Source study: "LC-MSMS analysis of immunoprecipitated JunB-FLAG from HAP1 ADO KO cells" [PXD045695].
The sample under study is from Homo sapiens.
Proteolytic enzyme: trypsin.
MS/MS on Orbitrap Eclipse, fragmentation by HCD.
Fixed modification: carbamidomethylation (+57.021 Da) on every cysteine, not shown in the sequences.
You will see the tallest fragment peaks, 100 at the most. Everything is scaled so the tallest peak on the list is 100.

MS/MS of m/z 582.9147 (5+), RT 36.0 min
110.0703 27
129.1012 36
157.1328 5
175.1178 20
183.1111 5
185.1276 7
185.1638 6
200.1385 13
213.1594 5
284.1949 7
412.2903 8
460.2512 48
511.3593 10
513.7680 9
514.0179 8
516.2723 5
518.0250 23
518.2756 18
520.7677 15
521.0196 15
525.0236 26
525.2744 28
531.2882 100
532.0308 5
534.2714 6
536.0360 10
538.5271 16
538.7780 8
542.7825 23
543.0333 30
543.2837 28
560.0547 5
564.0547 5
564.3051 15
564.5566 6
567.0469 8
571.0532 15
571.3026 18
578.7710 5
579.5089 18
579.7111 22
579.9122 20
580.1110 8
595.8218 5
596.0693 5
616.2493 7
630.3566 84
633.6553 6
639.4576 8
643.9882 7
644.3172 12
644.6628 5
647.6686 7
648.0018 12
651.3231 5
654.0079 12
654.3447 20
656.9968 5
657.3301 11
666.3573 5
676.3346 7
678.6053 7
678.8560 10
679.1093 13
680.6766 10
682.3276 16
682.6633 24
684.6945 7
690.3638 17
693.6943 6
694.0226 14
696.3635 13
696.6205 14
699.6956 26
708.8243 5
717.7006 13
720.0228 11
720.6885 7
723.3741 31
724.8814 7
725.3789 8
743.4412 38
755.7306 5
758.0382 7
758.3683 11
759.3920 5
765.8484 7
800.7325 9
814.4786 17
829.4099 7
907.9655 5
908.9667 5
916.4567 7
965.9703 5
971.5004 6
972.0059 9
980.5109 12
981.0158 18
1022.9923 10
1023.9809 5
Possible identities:
1) KAVIVKNIDDGTSDRPYSHALVAGIDR (confident, 99%)
Elemental formula: C126H208N38O41
Calculated monoisotopic mass: 2909.5359 Da
Precursor mass error: +0.4 ppm
Explained intensity: 52%
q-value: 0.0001
Protein: Large ribosomal subunit protein eL27 (RPL27, P61353)
Organism: Homo sapiens
Measured neutral mass: 2909.537 Da
Order not fixed by the main ion series: K1-A2, V3-I4, G11-S18, G24-D26
Identified fragments: 110.0703: imm H; 157.1328: int(AL-CO); 175.1178: y1; 183.1111: b2-NH3; 185.1276: int(AL); 185.1638: int(VI-CO); 200.1385: b2; 213.1594: int(VI); 284.1949: int(AVI); 412.2903: b4; 460.2512: y4; 511.3593: b5; 531.2882: y5; 579.5089: p-NH3^5+; 579.7111: p-NH3^5+ isotope; 579.9122: p-NH3^5+ 2nd isotope; 580.1110: p-NH3^5+ 3rd isotope; 630.3566: y6; 639.4576: b6; 643.9882: y18^3+; 644.3172: y18^3+ isotope; 654.0079: b18^3+; 654.3447: b18^3+ isotope; 682.3276: y19^3+; 682.6633: y19^3+ isotope; 699.6956: b19^3+; 720.0228: y20^3+; 723.3741: b20^3+; 743.4412: y7; 758.0382: y21^3+; 758.3683: y21^3+ isotope; 800.7325: y22^3+; 814.4786: y8; 907.9655: y17^2+; 971.5004: b18-H2O^2+; 972.0059: b18-NH3^2+; 980.5109: b18^2+; 981.0158: b18^2+ isotope; 1022.9923: y19^2+